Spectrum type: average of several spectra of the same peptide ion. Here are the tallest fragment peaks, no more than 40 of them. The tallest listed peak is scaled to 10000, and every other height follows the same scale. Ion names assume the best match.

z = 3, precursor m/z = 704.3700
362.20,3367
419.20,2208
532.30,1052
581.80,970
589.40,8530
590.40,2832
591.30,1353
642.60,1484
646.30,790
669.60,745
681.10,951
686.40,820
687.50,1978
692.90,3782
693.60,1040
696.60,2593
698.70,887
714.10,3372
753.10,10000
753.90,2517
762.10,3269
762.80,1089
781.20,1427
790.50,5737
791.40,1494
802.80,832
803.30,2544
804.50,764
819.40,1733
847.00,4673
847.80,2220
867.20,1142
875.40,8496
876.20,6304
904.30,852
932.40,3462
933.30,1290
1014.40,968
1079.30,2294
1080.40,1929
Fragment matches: 362.20 y3 +SQK | 419.20 y4 +G | 532.30 y5 +L | 589.40 y6 +G | 803.30 y8 +TL | 819.40 b6 | 932.40 b7 +L | 762.10 b12++ | 790.50 b13++ +G | 847.00 b14++ +L | 875.40 b15++ +G | 753.10 b12-H2O++ | 698.70 precursor-H2O+++ | 933.30 b7 isotope
Assignment: [+42.0106]-MDFLRNLFTQTLGLGSQK
Confidence in the match: 99%
Next best: none
Mods: acetylation on the N-terminus
Chemical formula: C94H151N25O28S
Matched intensity: 55%
From protein: NAD-dependent protein deacetylase sirtuin-2 (Sirt2, Q5RJQ4)
Position in protein: 1-18
Protein's organism: Rattus norvegicus

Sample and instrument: Species of origin: Rattus norvegicus. Fragmentation by CID. Fragments were measured at unit resolution, so match them within 0.5 m/z.